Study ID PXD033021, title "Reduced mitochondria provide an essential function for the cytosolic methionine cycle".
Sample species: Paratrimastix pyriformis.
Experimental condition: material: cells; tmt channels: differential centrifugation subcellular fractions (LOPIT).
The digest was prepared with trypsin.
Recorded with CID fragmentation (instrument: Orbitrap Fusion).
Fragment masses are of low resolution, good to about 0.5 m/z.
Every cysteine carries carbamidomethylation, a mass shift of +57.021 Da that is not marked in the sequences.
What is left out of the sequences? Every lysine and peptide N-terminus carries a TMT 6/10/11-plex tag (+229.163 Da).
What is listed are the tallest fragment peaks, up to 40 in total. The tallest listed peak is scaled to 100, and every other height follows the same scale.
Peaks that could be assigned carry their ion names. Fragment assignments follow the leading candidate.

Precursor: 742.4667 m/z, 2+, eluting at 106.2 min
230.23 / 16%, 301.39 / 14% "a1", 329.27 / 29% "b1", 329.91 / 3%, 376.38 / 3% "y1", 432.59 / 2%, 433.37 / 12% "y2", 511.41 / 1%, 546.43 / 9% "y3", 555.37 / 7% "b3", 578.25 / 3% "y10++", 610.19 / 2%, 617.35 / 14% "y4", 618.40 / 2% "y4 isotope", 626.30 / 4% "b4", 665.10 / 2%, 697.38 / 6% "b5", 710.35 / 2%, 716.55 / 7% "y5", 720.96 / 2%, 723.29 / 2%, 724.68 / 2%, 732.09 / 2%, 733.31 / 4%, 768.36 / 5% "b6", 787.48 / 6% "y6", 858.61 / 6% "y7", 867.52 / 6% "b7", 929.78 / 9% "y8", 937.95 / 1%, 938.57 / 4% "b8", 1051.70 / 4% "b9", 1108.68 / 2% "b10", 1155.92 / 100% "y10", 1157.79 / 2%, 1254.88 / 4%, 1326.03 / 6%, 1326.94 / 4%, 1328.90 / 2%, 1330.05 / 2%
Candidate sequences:
- VPEAAAVALGK (confidence 99%)
PTMs: only the fixed ones
Chemical formula: C62[13C]8H120N14[15N]2O18
Calculated monoisotopic mass: 1482.9176 Da
Precursor error: +0.9 ppm
Share of listed intensity explained: 81%
Protein match: Transmembrane protein (PAPYR_2724, A0ABQ8UNX6)
Precursor neutral mass: 1482.919 Da
Stretches of unproven order: P2-E3